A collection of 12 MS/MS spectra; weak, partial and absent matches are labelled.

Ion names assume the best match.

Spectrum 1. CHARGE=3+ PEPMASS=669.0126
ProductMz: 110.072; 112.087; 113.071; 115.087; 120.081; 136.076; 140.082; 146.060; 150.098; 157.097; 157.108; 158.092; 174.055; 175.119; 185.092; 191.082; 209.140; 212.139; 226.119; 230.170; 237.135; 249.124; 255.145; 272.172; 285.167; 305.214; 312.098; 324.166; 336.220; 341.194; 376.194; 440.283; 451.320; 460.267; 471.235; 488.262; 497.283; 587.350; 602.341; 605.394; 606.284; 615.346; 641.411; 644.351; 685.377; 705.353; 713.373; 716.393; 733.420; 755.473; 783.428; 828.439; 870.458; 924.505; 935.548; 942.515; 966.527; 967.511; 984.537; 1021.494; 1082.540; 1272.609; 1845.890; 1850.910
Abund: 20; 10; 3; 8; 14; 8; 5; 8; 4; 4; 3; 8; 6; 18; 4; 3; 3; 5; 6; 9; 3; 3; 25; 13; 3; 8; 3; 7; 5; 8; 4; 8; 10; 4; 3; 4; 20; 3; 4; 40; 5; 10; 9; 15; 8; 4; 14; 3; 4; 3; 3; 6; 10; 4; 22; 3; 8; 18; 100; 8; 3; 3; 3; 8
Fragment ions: 175.12 y1 | 272.17 y2 | 497.28 y4 | 644.35 y5 | 984.54 y8 | 615.35 b2 | 716.39 b3 | 1021.49 b5 | 157.11 y1-H2O | 158.09 y1-NH3 | 255.15 y2-NH3 | 783.43 y6-NH3 | 870.46 y7-NH3 | 966.53 y8-H2O | 967.51 y8-NH3 | 1082.54 y9-NH3 | 1272.61 y10-NH3 | 440.28 a1 | 587.35 a2 | 157.10 internal PS-CO | 185.09 internal PS | 226.12 internal PQ | 249.12 internal FT | 341.19 internal PSR | 488.26 internal PSRF | 713.37 internal PSRFPQ | 112.09 R-NH3 immonium | 120.08 F immonium | 136.08 Y immonium | 305.21 intact tag
Suggested sequence: [TMTpro]-YFTW[Trp->Kynurenin]DPSRFPQPR
Match confidence: high
Theoretical neutral mass: 2004.0178 Da; Precursor mass error: -0.9 ppm; Explained intensity: 60%; Precursor neutral mass: 2004.016 Da; Order taken from the database: Y1-F2, W4-D5, P6-R8, P10-Q11

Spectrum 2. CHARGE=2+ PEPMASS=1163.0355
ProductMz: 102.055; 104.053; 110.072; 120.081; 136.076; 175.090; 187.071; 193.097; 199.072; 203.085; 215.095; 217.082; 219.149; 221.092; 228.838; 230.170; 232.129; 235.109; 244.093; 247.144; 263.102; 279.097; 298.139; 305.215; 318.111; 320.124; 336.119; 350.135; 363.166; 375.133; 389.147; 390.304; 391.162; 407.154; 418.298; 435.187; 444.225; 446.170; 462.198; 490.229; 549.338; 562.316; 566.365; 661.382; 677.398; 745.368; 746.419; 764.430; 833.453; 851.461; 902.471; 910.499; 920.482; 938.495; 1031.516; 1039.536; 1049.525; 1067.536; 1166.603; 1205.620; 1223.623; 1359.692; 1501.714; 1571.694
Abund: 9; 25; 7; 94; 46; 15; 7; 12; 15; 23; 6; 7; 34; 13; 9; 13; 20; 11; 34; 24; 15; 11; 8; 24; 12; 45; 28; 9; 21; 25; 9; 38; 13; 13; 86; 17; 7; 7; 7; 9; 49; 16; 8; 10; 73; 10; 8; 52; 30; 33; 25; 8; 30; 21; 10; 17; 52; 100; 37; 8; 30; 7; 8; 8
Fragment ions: 232.13 y2 | 418.30 b1 | 549.34 b2 | 677.40 b3 | 764.43 b4 | 851.46 b5 | 938.50 b6 | 1067.54 b7 | 1166.60 b8 | 1223.62 b9 | 1501.71 b11 | 746.42 b4-H2O | 833.45 b5-H2O | 920.48 b6-H2O | 1049.53 b7-H2O | 1205.62 b9-H2O | 390.30 a1 | 910.50 a6 | 1039.54 a7 | 175.09 internal AM-CO | 187.07 internal DA | 193.10 internal GY-CO | 199.07 internal SE-H2O | 203.09 internal AM | 217.08 internal SE | 219.15 internal FV-CO | 221.09 internal GY | 235.11 internal DF-CO | 244.09 internal AGD | 247.14 internal FV | 263.10 internal DF | 279.10 internal YD | 318.11 internal DAM | 320.12 internal GDF | 336.12 internal GYD | 350.14 internal YDA | 375.13 internal MAGD | 389.15 internal DAMA | 391.16 internal AGDF | 407.15 internal GYDA | 435.19 internal VGYD | 102.06 E immonium | 104.05 M immonium | 120.08 F immonium | 136.08 Y immonium | 305.22 intact tag
Suggested sequence: [TMTpro]-IMQSSSEVGYDAMAGDFVN
Match confidence: very high
Theoretical neutral mass: 2324.0625 Da; Precursor mass error: -2.6 ppm; Explained intensity: 87%; Precursor neutral mass: 2324.056 Da; Order taken from the database: Y10-D11, A12-F17, V18-N19

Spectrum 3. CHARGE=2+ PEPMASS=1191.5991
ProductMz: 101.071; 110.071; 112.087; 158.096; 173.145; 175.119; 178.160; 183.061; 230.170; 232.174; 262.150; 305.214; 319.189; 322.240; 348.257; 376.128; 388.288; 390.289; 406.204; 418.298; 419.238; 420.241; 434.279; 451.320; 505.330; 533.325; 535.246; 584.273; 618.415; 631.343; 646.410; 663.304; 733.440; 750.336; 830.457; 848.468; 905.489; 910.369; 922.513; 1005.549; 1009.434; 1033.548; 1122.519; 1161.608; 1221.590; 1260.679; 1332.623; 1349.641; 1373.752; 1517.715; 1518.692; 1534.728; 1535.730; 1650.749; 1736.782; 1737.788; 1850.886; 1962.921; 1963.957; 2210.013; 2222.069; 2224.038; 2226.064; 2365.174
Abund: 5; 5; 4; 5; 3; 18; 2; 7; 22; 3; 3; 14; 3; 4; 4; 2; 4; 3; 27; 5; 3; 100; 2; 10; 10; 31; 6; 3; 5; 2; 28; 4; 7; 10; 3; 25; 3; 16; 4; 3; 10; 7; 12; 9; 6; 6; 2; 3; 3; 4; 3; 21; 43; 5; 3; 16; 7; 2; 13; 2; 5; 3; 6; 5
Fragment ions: 175.12 y1 | 262.15 y2 | 406.20 y4 | 535.25 y5 | 663.30 y6 | 750.34 y7 | 910.37 y8 | 1009.43 y9 | 1122.52 y10 | 1221.59 y11 | 1349.64 y12 | 1534.73 y14 | 1736.78 y16 | 420.24 b1 | 533.33 b2 | 646.41 b3 | 733.44 b4 | 848.47 b5 | 905.49 b6 | 1033.55 b7 | 1161.61 b8 | 1260.68 b9 | 1373.75 b10 | 1332.62 y12-NH3 | 830.46 b5-H2O | 505.33 a2 | 618.42 a3 | 1005.55 a7 | 376.13 internal C[Carbamidomethyl]SQ | 101.07 Q immonium | 112.09 R-NH3 immonium | 305.21 intact tag
Suggested sequence: [TMTpro]-DILSN[Deamidated]GQQVLVC[Carbamidomethyl]SQEGSSR
Match confidence: very high
Theoretical neutral mass: 2381.1817 Da; Precursor mass error: +0.8 ppm; Explained intensity: 66%; Precursor neutral mass: 2381.184 Da; Order taken from the database: G16-S17

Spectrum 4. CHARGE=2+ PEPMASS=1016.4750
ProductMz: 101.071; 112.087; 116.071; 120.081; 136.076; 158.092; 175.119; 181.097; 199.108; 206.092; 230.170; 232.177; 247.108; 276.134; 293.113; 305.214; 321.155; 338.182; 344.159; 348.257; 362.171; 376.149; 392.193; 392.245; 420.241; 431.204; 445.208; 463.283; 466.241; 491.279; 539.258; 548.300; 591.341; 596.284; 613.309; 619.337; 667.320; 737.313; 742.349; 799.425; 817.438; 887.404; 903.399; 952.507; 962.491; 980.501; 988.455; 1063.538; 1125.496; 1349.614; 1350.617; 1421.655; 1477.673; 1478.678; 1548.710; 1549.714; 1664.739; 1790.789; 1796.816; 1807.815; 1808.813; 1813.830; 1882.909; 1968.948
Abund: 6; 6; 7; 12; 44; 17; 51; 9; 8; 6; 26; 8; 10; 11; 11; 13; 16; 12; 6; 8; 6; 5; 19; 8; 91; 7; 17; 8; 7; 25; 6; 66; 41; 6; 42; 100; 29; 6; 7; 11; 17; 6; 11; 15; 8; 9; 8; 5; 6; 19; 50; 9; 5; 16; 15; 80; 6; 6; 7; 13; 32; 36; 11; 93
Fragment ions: 175.12 y1 | 338.18 y2 | 466.24 y3 | 613.31 y4 | 742.35 y5 | 420.24 b1 | 491.28 b2 | 548.30 b3 | 619.34 b4 | 817.44 b6 | 980.50 b7 | 158.09 y1-NH3 | 321.16 y2-NH3 | 596.28 y4-NH3 | 887.40 y6-H2O | 988.46 y7-CH4SO | 1349.61 y10-CH4SO | 1477.67 y12-CH4SO | 799.43 b6-H2O | 962.49 b7-H2O | 1063.54 b8-CH4SO | 1548.71 b11-H2O | 392.25 a1 | 463.28 a2 | 591.34 a4 | 952.51 a7 | 181.10 internal PT-H2O | 199.11 internal PT | 276.13 internal FQ | 293.11 internal YE | 344.16 internal PTY-H2O | 362.17 internal PTY | 101.07 Q immonium | 112.09 R-NH3 immonium | 120.08 F immonium | 136.08 Y immonium | 305.21 intact tag
Suggested sequence: [TMTpro]-DAGAPTYM[Oxidation]YEFQYR
Match confidence: very high
Theoretical neutral mass: 2030.9369 Da; Precursor mass error: -0.7 ppm; Explained intensity: 59%; Precursor neutral mass: 2030.935 Da; Order taken from the database: P5-T6, M8-Y9

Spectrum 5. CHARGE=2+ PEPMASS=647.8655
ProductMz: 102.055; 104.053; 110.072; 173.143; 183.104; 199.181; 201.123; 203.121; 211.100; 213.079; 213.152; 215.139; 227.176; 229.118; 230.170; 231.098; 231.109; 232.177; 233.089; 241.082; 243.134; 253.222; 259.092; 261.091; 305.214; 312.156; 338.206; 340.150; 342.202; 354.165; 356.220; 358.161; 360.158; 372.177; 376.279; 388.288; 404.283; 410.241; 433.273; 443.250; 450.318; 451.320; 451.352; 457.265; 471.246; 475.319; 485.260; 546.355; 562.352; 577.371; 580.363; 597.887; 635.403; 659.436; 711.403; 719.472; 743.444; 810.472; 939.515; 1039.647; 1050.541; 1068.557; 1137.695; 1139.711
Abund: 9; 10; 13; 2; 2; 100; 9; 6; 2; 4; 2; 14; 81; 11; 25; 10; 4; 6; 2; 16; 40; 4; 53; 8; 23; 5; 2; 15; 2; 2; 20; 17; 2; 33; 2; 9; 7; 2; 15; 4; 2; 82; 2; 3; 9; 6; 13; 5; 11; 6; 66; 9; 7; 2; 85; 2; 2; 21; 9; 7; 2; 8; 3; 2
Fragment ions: 451.32 y1 | 580.36 y2 | 711.40 y3 | 810.47 y4 | 939.52 y5 | 1068.56 y6 | 227.18 b2 | 356.22 b3 | 485.26 b4 | 562.35 y2-H2O | 1050.54 y6-H2O | 338.21 b3-H2O | 199.18 a2 | 457.27 a4 | 201.12 internal EV-CO | 215.14 internal LE-CO | 229.12 internal EV | 231.10 internal EE-CO | 241.08 internal EE-H2O | 243.13 internal LE | 259.09 internal EE | 261.09 internal ME | 340.15 internal EEV-H2O | 354.17 internal LEE-H2O | 358.16 internal EEV | 360.16 internal EVM | 372.18 internal LEE | 471.25 internal LEEV | 102.06 E immonium | 104.05 M immonium | 305.21 intact tag
Suggested sequence: ILEEVMEK[TMTpro]
Match confidence: very high
Theoretical neutral mass: 1293.7175 Da; Precursor mass error: -0.8 ppm; Explained intensity: 82%; Precursor neutral mass: 1293.716 Da; Order taken from the database: none

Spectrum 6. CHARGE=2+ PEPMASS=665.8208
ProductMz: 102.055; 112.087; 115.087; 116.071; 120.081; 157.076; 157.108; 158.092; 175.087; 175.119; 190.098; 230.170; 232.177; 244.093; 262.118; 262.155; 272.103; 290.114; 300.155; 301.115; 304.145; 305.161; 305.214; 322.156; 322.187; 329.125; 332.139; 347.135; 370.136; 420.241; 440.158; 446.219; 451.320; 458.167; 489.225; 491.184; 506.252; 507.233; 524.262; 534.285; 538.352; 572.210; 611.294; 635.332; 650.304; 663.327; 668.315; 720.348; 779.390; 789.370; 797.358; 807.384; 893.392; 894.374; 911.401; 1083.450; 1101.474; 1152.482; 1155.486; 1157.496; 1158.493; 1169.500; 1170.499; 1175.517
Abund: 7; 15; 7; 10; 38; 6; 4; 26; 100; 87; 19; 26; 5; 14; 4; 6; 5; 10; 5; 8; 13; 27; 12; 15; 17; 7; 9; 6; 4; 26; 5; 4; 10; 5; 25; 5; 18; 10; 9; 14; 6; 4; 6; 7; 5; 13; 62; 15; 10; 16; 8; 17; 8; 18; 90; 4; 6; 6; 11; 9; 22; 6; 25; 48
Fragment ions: 175.12 y1 | 322.19 y2 | 524.26 y3 | 611.29 y4 | 668.32 y5 | 797.36 y6 | 911.40 y7 | 420.24 b1 | 534.29 b2 | 663.33 b3 | 720.35 b4 | 807.38 b5 | 157.11 y1-H2O | 158.09 y1-NH3 | 305.16 y2-NH3 | 506.25 y3-H2O | 507.23 y3-NH3 | 650.30 y5-H2O | 893.39 y7-H2O | 894.37 y7-NH3 | 789.37 b5-H2O | 635.33 a3 | 779.39 a5 | 244.09 internal NE | 262.12 internal SW[Oxidation]-CO | 272.10 internal SW[Oxidation]-H2O | 290.11 internal SW[Oxidation] | 301.12 internal NEG | 329.13 internal GSW[Oxidation]-H2O | 347.14 internal GSW[Oxidation] | 102.06 E immonium | 112.09 R-NH3 immonium | 120.08 F immonium | 305.21 intact tag
Suggested sequence: [TMTpro]-DNEGSW[Oxidation]FR
Match confidence: high
Theoretical neutral mass: 1329.6274 Da; Precursor mass error: -0.3 ppm; Explained intensity: 60%; Precursor neutral mass: 1329.627 Da; Order taken from the database: none

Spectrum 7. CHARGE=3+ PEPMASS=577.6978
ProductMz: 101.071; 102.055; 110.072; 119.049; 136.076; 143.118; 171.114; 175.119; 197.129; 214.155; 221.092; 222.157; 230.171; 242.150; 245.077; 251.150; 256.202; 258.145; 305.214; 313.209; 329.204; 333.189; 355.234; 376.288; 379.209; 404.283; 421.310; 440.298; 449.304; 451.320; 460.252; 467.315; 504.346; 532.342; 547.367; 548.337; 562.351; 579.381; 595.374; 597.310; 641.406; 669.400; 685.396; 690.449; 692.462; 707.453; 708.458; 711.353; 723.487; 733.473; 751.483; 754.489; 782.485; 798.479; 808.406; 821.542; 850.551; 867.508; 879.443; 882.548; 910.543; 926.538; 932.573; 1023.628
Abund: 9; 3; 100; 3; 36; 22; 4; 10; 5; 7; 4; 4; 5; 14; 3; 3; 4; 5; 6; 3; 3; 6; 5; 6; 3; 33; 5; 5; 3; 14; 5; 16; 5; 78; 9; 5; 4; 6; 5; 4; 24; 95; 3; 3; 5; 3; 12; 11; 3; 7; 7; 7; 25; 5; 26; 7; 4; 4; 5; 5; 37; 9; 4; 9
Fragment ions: no ion series assigned
Suggested sequence: no confident match
Precursor neutral mass: 1730.072 Da

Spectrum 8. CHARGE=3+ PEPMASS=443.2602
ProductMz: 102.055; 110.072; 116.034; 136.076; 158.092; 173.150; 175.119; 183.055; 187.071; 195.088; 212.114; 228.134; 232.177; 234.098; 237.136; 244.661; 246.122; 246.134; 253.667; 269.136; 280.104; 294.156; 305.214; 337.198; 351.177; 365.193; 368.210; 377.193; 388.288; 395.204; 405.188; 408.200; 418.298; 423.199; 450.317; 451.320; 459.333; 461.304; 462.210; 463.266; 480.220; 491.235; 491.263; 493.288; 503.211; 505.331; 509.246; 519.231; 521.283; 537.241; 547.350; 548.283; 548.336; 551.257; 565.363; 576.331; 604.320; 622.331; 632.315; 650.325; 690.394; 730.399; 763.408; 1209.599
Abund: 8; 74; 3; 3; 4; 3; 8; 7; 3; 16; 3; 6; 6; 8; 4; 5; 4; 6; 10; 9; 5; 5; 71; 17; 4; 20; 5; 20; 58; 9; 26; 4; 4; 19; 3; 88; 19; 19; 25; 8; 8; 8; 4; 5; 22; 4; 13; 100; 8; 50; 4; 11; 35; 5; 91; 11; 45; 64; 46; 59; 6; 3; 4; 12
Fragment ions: 451.32 y1 | 565.36 y2 | 187.07 b2 | 423.20 b4 | 480.22 b5 | 537.24 b6 | 650.33 b7 | 763.41 b8 | 547.35 y2-H2O | 548.34 y2-NH3 | 405.19 b4-H2O | 462.21 b5-H2O | 519.23 b6-H2O | 632.32 b7-H2O | 102.06 a1 | 395.20 a4 | 509.25 a6 | 622.33 a7 | 195.09 internal HG | 228.13 internal IN | 237.14 internal VH | 294.16 internal GVH | 351.18 internal GVHG | 365.19 internal HGGL | 110.07 H immonium | 305.21 intact tag
Suggested sequence: EGVHGGLINK[TMTpro]
Match confidence: very high
Theoretical neutral mass: 1326.7580 Da; Precursor mass error: +0.6 ppm; Explained intensity: 69%; Precursor neutral mass: 1326.759 Da; Order taken from the database: E1-G2, V3-H4

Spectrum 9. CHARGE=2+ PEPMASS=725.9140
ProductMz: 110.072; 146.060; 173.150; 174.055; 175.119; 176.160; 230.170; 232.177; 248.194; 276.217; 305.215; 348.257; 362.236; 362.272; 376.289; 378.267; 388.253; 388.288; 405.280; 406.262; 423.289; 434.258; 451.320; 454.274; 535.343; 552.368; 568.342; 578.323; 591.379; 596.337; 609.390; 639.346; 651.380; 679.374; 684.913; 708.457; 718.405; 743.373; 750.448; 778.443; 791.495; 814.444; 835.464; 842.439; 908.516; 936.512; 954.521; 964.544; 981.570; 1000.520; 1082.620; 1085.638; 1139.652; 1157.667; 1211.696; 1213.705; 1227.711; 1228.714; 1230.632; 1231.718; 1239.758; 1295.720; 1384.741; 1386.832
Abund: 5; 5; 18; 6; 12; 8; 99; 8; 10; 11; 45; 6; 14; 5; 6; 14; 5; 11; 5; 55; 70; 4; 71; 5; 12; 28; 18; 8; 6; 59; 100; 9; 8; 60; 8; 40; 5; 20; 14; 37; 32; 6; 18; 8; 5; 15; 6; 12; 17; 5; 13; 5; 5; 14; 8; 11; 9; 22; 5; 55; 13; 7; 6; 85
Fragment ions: 451.32 y1 | 552.37 y2 | 609.39 y3 | 708.46 y4 | 406.26 b1 | 596.34 b2 | 743.37 b3 | 842.44 b4 | 535.34 y2-NH3 | 591.38 y3-H2O | 791.50 y5-CH4SO | 981.57 y6-CH4SO | 578.32 b2-H2O | 679.37 b3-CH4SO | 778.44 b4-CH4SO | 835.46 b5-CH4SO | 936.51 b6-CH4SO | 378.27 a1 | 568.34 a2 | 814.44 a4 | 305.22 intact tag
Suggested sequence: [TMTpro]-TW[Trp->Kynurenin]M[Oxidation]VGTK[TMTpro]
Match confidence: high
Theoretical neutral mass: 1449.8147 Da; Precursor mass error: -0.9 ppm; Explained intensity: 51%; Precursor neutral mass: 1449.813 Da; Order taken from the database: none

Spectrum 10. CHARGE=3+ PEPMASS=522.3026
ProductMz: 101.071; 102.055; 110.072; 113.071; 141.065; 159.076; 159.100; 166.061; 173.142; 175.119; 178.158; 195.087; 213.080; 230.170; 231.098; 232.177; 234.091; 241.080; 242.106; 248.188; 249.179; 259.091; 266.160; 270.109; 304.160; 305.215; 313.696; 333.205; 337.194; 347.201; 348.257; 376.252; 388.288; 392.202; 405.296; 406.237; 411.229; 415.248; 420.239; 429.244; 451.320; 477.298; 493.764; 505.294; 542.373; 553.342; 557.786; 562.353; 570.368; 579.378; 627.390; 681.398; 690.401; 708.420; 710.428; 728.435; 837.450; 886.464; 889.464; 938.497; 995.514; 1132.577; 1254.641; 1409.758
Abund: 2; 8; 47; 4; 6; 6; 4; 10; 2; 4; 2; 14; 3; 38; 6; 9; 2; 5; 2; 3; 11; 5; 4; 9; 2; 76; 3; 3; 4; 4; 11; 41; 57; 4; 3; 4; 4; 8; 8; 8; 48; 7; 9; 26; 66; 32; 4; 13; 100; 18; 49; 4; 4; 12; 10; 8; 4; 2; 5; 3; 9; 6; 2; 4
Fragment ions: 451.32 y1 | 579.38 y2 | 708.42 y3 | 570.37 b2 | 627.39 b3 | 728.44 b4 | 429.24 b5 2+ | 493.76 b6 2+ | 562.35 y2-NH3 | 553.34 b2-NH3 | 710.43 b4-H2O | 420.24 b5-H2O 2+ | 542.37 a2 | 141.07 internal GT-H2O | 159.08 internal GT | 195.09 internal HG | 231.10 internal TE | 241.08 internal EE-H2O | 259.09 internal EE | 101.07 Q immonium | 102.06 E immonium | 110.07 H immonium | 305.22 intact tag
Suggested sequence: K[TMTpro]HGTEEQK[TMTpro]
Match confidence: high
Could also be: [TMTpro]-KHGTEEQK[TMTpro] (very low)
Too few site-determining ions to place the modification firmly.
Theoretical neutral mass: 1563.8866 Da; Precursor mass error: -0.4 ppm; Explained intensity: 63%; Precursor neutral mass: 1563.886 Da; Order taken from the database: K1-H2

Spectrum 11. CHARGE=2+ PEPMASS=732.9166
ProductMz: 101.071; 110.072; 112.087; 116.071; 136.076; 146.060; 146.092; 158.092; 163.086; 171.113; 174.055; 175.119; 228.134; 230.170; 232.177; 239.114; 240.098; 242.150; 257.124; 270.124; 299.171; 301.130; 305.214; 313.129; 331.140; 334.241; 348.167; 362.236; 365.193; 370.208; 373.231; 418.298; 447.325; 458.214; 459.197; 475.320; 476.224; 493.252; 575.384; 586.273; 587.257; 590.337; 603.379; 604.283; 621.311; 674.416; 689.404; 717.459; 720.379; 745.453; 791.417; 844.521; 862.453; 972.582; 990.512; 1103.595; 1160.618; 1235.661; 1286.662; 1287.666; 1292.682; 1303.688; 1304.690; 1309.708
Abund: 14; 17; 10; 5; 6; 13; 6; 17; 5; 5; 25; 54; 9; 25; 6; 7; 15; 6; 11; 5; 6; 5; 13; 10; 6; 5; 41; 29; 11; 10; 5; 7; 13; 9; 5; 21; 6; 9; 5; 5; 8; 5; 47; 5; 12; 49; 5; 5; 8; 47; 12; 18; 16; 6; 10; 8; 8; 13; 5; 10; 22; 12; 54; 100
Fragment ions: 175.12 y1 | 365.19 y2 | 493.25 y3 | 621.31 y4 | 720.38 y5 | 791.42 y6 | 862.45 y7 | 990.51 y8 | 1103.60 y9 | 362.24 b1 | 475.32 b2 | 603.38 b3 | 674.42 b4 | 745.45 b5 | 844.52 b6 | 972.58 b7 | 158.09 y1-NH3 | 348.17 y2-NH3 | 476.22 y3-NH3 | 604.28 y4-NH3 | 334.24 a1 | 447.33 a2 | 575.38 a3 | 717.46 a5 | 171.11 internal AV | 228.13 internal VQ | 242.15 internal LQ | 257.12 internal QQ | 299.17 internal AVQ | 370.21 internal QAAV | 101.07 Q immonium | 112.09 R-NH3 immonium | 305.21 intact tag
Suggested sequence: [TMTpro]-GLQAAVQQW[Trp->Kynurenin]R
Match confidence: high
Theoretical neutral mass: 1463.8170 Da; Precursor mass error: +1.2 ppm; Explained intensity: 56%; Precursor neutral mass: 1463.819 Da; Order taken from the database: none

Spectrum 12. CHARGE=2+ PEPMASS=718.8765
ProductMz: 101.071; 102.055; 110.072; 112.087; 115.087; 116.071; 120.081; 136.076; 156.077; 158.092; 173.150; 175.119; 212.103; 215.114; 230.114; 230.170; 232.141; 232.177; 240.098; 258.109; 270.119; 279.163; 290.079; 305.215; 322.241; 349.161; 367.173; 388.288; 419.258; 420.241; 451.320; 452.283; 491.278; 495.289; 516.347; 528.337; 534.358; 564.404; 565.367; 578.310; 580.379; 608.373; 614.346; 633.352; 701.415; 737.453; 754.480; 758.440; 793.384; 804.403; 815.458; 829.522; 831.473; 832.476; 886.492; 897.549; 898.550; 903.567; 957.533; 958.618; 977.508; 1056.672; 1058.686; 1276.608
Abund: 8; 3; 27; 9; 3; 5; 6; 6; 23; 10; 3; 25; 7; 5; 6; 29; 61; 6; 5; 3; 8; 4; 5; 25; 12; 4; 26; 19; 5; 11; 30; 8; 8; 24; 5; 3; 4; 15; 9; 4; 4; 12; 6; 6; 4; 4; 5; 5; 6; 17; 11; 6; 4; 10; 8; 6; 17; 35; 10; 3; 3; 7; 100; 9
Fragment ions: 175.12 y1 | 232.14 y2 | 804.40 y7 | 419.26 b1 | 633.35 b3 | 793.38 b4 | 977.51 b6 | 158.09 y1-NH3 | 215.11 y2-NH3 | 112.09 R-NH3 immonium | 305.22 intact tag
Suggested sequence: [TMTpro]-NVN[Deamidated]C[Carbamidomethyl]LALDGR
Match confidence: high
Could also be: [TMTpro]-N[Deamidated]VNC[Carbamidomethyl]LALDGR (very low)
Too few site-determining ions to place the modification firmly.
Theoretical neutral mass: 1435.7414 Da; Precursor mass error: -2.1 ppm; Explained intensity: 22%; Precursor neutral mass: 1435.738 Da; Order taken from the database: V2-N3, L5-A6, L7-D8

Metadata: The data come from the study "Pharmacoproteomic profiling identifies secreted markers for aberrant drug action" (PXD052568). The material is from Homo sapiens. Proteolysis was carried out with trypsin.